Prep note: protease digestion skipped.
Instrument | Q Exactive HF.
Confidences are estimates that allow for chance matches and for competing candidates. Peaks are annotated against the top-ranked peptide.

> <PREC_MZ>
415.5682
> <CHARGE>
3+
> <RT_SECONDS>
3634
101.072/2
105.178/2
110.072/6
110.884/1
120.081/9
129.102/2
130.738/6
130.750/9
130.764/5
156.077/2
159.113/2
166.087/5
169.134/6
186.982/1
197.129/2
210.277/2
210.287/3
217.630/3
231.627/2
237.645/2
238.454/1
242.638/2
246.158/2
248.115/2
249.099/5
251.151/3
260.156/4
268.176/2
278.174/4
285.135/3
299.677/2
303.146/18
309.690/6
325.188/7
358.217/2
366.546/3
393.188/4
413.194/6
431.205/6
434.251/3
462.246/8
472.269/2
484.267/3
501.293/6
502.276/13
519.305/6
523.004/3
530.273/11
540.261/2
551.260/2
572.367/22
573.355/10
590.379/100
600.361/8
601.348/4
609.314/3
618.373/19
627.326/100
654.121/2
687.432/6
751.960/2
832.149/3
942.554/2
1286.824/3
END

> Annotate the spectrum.
| m/z | ion |
|---|---|
| 166.087 | y1 +F |
| 303.146 | y2 +H |
| 431.205 | y3 +Q |
| 530.273 | y4 +V |
| 627.326 | y5 +P |
| 519.305 | b4 |
| 260.156 | b4^2+ |
| 618.373 | b5 +V |
| 309.690 | b5^2+ |
| 358.217 | b6^2+ +P |
| 942.554 | b8 +VQ |
| 285.135 | y2-H2O |
| 413.194 | y3-H2O |
| 268.176 | b2-NH3 |
| 501.293 | b4-H2O |
| 502.276 | b4-NH3 |
| 251.151 | b4-H2O^2+ |
| 600.361 | b5-H2O |
| 601.348 | b5-NH3 |
| 590.379 | a5 |
| 169.134 | int(VP-CO) |
| 197.129 | int(VP) |
| 325.188 | int(PVQ) |
| 462.246 | int(PVQH) |
| 101.072 | imm(Q) |
| 110.072 | imm(H) |
| 120.081 | imm(F) |

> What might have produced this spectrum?
KRFSVPVQHF
Reliability: 99%
Alternative assignments: none found